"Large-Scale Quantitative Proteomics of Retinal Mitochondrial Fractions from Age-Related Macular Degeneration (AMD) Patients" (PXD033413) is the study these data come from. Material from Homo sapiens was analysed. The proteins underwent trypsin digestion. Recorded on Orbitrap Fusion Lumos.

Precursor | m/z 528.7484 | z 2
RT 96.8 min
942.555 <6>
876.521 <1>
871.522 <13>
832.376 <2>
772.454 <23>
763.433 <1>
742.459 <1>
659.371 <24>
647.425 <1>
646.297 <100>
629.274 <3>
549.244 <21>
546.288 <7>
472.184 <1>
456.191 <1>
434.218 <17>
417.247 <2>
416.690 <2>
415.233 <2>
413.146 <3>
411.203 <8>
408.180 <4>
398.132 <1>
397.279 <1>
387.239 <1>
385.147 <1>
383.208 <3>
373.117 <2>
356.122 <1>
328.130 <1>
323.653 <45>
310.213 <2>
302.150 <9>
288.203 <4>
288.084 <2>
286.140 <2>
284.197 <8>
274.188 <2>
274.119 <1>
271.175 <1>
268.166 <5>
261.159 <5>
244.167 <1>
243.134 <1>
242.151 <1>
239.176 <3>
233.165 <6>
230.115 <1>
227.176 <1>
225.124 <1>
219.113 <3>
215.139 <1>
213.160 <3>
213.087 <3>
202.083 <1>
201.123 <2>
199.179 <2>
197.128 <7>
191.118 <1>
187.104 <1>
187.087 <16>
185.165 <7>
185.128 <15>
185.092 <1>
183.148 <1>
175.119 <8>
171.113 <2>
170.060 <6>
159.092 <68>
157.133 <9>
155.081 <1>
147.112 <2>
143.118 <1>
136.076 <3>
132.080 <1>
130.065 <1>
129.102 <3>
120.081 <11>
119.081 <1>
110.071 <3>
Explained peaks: y1 175.119 | y2 274.188 | y3 434.218 | y4 549.244 | y5 646.297 | y5++ 323.653 | y6 832.376 | y6++ 416.690 | b2 225.124 | b3 411.203 | y5-NH3 629.274 | y6-NH3++ 408.180 | a2 197.128 | a3 383.208 | internal PD-CO 185.092 | internal PD 213.087 | internal PDC(+57.02) 373.117 | internal PDC(+57.02)V 472.184 | imm. W 159.092
Sequence: (-17.03)-QLWPDC(+57.02)VR
Probability correct: 99%
Modified residues: cyclisation to pyroglutamate on the N-terminus and carbamidomethylation on C6 | Theoretical neutral mass: 1055.4859 Da | Mass error: -3.4 ppm | Bond coverage: 6 of 7 | Species: Homo sapiens | Precursor neutral mass: 1055.482 Da
Probable second peptide in the scan: LAVILEELR (2+, m/z 528.33): b2 185.128 | b3 284.197 | y2 288.203 | b4 397.279 | y3 417.247 | y4 546.288 | y5 659.371 | y6 772.454 | y7 871.522 | y8 942.555